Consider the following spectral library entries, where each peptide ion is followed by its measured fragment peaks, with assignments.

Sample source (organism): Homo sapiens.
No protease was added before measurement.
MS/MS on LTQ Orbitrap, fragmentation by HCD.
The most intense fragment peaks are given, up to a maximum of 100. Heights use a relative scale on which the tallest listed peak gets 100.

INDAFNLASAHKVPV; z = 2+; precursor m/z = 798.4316
110.071 3 imm. H
120.080 5 imm. F
129.102 11
132.986 7
165.496 5
167.175 6
171.522 4
178.232 19
190.050 32
192.652 4
211.106 5 b2-NH3
212.031 8
215.138 100 y2
228.132 7 b2
230.076 7
251.692 4
280.038 5
301.111 7 internal NDA
314.205 7 y3
316.945 5
338.292 5
343.159 20 b3
347.403 6
355.068 16
414.194 7 b4
448.179 9 internal NDAF
449.674 5
498.073 5
511.284 6
523.297 13
558.831 5
571.394 7
594.333 11
661.831 6
661.957 6
667.765 5
683.876 5
691.362 9 b13++
700.478 5
702.933 5
708.167 6
709.847 6
713.626 5
723.271 5
724.690 6
726.262 6
749.390 5
754.769 5
762.235 6
765.342 5
789.879 6
821.460 12
857.811 6
860.436 7
889.361 7
906.487 5
913.455 6
926.382 6
946.454 5 b9
956.916 5
968.526 12
971.985 6
981.890 6
1015.113 5
1021.061 5
1035.593 10 y10
1069.906 6
1154.565 9 b11
1182.658 8 y11
1188.047 6
1238.258 6
1263.025 5
1282.648 21 b12
1328.965 6
1333.335 5
1363.703 12 b13-H2O
1364.707 12 b13-NH3
1381.709 22 b13
1489.435 5
1497.461 5
1537.919 6
1568.808 5
1599.562 5
How sure: 99%